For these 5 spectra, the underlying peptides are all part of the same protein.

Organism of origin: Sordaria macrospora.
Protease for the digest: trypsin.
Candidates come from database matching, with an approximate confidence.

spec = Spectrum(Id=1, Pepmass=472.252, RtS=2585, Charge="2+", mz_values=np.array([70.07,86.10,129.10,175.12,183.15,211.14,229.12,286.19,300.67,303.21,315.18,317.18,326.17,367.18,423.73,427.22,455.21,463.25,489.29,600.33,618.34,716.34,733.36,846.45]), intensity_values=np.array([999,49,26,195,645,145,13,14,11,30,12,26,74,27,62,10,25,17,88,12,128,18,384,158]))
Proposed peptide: PLDEWKR [99%]
Explained peaks: immonium P (70.07) | immonium L/I (86.10) | y1+ (175.12) | a2+ (183.15) | b2+ (211.14) | LD internal (229.12) | y2-NH3+ (286.19) | y4-H2O++ (300.67) | y2+ (303.21) | WK internal (315.18) | b3+ (326.17) | y5++ (367.18) | y6++ (423.73) | a4+ (427.22) | b4+ (455.21) | prec-H2O++ (463.25) | y3+ (489.29) | y4-H2O+ (600.33) | y4+ (618.34) | y5-NH3+ (716.34) | y5+ (733.36) | y6+ (846.45)

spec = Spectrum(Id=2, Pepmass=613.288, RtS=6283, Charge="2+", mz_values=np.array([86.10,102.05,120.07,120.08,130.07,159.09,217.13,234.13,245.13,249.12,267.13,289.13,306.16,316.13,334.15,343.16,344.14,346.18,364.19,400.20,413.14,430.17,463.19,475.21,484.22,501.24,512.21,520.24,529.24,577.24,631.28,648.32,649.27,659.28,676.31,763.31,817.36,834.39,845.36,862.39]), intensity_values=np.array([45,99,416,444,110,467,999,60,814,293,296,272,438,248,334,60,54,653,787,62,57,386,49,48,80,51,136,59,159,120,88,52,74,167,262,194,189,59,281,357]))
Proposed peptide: WFWENVPFT [99%]
Explained peaks: y1-H2O+ (102.05) | y1+ (120.07) | immonium F (120.08) | immonium W (159.09) | PF-CO internal (217.13) | PF internal (245.13) | y2-H2O+ (249.12) | y2+ (267.13) | a2+ (306.16) | WE internal (316.13) | b2+ (334.15) | ENV internal (343.16) | y3-H2O+ (346.18) | y3+ (364.19) | WEN internal (430.17) | b3+ (520.24) | WENV internal (529.24) | FWEN internal (577.24) | b4+ (649.27) | b5+ (763.31) | a6+ (834.39) | b6-NH3+ (845.36) | b6+ (862.39)

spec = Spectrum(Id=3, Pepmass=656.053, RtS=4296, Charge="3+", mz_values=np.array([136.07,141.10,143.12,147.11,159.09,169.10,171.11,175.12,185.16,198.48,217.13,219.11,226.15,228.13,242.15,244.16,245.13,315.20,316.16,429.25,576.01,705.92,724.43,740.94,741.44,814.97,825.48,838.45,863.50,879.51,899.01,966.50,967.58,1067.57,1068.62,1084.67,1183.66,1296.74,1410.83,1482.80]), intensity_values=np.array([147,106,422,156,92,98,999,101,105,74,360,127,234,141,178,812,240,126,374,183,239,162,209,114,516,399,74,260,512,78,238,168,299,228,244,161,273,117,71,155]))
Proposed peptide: VAAPFALLDTPKLTNVAPK [99%]
Explained peaks: AP-CO internal (141.10) | a2+ (143.12) | y1+ (147.11) | AP internal (169.10) | b2+ (171.11) | PF-CO internal (217.13) | FA internal (219.11) | y2-H2O+ (226.15) | b3+ (242.15) | y2+ (244.16) | PF internal (245.13) | y3+ (315.20) | APF internal (316.16) | PFAL internal (429.25) | y7-H2O+ (724.43) | y14++ (740.94) | y9+ (967.58) | y10+ (1068.62) | y11+ (1183.66) | y12+ (1296.74)

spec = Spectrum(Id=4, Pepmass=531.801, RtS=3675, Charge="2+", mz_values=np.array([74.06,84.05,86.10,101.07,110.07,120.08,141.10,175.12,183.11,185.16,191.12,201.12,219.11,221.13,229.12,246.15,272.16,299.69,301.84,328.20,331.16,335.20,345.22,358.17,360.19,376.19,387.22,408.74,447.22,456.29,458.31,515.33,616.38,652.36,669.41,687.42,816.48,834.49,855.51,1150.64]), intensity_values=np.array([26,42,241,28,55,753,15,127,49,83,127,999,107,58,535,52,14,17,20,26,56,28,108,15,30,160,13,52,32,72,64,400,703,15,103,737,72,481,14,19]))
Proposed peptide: DLFATGIVAR [99%]
Explained peaks: immonium T (74.06) | immonium L/I (86.10) | immonium F (120.08) | y1+ (175.12) | FA-CO internal (191.12) | a2+ (201.12) | FA internal (219.11) | b2+ (229.12) | y2+ (246.15) | TGI internal (272.16) | y6-H2O++ (299.69) | y3-NH3+ (328.20) | y7-H2O++ (335.20) | y3+ (345.22) | b3-H2O+ (358.17) | b3+ (376.19) | y8-H2O++ (408.74) | b4+ (447.22) | y4+ (458.31) | y5+ (515.33) | y6+ (616.38) | y7-H2O+ (669.41) | y7+ (687.42) | y8-H2O+ (816.48) | y8+ (834.49)

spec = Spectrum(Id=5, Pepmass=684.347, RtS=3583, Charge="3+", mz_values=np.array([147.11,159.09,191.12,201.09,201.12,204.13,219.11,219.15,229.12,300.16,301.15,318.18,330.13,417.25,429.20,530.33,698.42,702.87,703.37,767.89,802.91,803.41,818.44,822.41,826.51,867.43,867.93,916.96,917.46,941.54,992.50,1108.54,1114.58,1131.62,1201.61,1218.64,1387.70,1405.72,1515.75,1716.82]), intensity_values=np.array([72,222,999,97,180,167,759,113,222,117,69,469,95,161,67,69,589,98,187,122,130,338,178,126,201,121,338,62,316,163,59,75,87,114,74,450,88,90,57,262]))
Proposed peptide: AFVEAEWSW[Trp->Kynurenin]DKPALVNGK [90%]
Explained peaks: y1+ (147.11) | immonium W (159.09) | a2+ (191.12) | EA internal (201.09) | VE-CO internal (201.12) | y2+ (204.13) | b2+ (219.11) | VE internal (229.12) | VEA internal (300.16) | y3-NH3+ (301.15) | b3+ (318.18) | EAE internal (330.13) | y4+ (417.25) | VEAE internal (429.20) | y5+ (530.33) | y7+ (698.42) | y12++ (702.87) | y14++ (802.91) | y8+ (826.51) | b15++ (867.43) | y16++ (916.96) | y9+ (941.54) | y10-NH3+ (1114.58) | y10+ (1131.62) | y11-NH3+ (1201.61) | y11+ (1218.64) | y12-NH3+ (1387.70) | y13-H2O+ (1515.75) | b15-NH3+ (1716.82)

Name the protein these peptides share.
Uncharacterized protein (SMACR_02671, A0A8S9A356).

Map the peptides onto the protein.
DLFATGIVAR (159-168), VAAPFALLDTPKLTNVAPK (201-219), PLDEWKR (256-262), WFWENVPFT (275-283), AFVEAEWSWDKPALVNGK (375-392).

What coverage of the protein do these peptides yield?
63/403 residues (16%).